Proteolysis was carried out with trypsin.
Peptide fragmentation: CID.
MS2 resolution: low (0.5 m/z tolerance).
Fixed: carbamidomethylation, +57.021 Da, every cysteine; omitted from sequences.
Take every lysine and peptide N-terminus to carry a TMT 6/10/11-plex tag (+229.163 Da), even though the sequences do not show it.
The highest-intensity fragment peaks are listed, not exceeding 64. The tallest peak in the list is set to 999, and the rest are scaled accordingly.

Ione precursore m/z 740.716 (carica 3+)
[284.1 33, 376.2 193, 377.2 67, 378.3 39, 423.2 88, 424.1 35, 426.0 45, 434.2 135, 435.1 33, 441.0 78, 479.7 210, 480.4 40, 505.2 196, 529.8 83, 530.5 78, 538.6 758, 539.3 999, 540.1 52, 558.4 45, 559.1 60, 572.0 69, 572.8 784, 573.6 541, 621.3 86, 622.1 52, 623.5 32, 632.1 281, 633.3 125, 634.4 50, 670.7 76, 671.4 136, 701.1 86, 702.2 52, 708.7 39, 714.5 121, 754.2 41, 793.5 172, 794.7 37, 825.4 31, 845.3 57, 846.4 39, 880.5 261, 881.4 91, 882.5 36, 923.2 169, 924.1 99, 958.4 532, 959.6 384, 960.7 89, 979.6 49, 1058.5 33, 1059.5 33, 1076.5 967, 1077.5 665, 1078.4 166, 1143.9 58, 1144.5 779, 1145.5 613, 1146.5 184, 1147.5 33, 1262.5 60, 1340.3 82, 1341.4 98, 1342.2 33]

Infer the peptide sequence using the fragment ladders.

The precursor appears at m/z 740.716 with charge 3+; its neutral mass is 2219.126 Da.

With water plus a proton (19.018) as the starting point, the y ladder from the C-terminus reads:
y1 376.2: +357.2 = K(+229.16)
y2 505.2: +129.0 = E
y3 633.3: +128.1 = Q
y4 793.5: +160.2 = C(+57.02)
y5 880.5: +87.0 = S
y6 979.6: +99.1 = V
y7 1076.5: +96.9 = P
y8 1262.5: +186.0 = W
What remains between the final y ion and the whole peptide (MH+)? 957.6 = residues left unassigned

Here is the b series, read from the N-terminus and starting from a proton (1.007):
b? 845.3: +844.3 = residues left unassigned
b? 958.4: +113.1 = L/I
b? 1144.5: +186.1 = W

These steps get as far as [844.3]LWPVSCQEK, leaving the gaps open. L = Leu or Ile.

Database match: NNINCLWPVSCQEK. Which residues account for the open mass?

844.3: (tmt)-NNINC(cam), 844.406 by calculation
Whole peptide: calculated 2219.123 Da, measured 2219.126.

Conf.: 99%
Fragment matches: 1076.5 [y7+], 572.8 [b7++], 1144.5 [b7+], 538.6 [y7++], 1077.5 [y7+ isotope], 1145.5 [b7+ isotope], 958.4 [b6+], 959.6 [b6+ isotope], 632.1 [y8++], 880.5 [y5+], 479.7 [b6++], 505.2 [y2+], 376.2 [y1+], 793.5 [y4+], 923.2 [b13++], 633.3 [y3+], 714.5 [b10++], 881.4 [y5+ isotope], 423.2 [b5++], 621.3 [b8++], 529.8 [y7-H2O++], 377.2 [y1+ isotope], 1262.5 [y8+], 845.3 [b5+], 634.4 [y3+ isotope], 979.6 [y6+], 846.4 [b5+ isotope], 1058.5 [y7-H2O+], 825.4 [y11++]